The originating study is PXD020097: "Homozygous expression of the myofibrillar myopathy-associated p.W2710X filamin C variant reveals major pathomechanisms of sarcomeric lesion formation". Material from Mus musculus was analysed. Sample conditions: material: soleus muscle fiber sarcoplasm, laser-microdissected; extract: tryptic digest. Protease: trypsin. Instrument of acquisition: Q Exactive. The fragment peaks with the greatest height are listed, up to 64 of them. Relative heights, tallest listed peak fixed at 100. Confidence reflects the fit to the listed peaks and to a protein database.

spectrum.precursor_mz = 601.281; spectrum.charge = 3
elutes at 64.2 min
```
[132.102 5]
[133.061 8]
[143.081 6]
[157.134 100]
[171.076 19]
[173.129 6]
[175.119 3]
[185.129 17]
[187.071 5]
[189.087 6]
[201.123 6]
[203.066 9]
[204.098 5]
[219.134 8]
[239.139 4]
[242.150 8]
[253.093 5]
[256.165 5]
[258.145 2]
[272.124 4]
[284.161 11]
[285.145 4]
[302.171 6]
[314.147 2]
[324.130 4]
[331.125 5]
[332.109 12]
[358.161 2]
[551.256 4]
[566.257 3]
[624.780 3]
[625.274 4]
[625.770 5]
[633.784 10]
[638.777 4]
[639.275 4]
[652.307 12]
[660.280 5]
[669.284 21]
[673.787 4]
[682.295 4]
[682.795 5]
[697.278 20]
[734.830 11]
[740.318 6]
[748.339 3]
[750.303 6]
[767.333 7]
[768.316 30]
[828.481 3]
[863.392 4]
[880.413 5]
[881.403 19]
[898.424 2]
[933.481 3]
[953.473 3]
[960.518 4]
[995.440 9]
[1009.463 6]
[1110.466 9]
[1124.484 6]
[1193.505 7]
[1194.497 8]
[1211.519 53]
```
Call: unidentified
Measured neutral mass: 1800.821 Da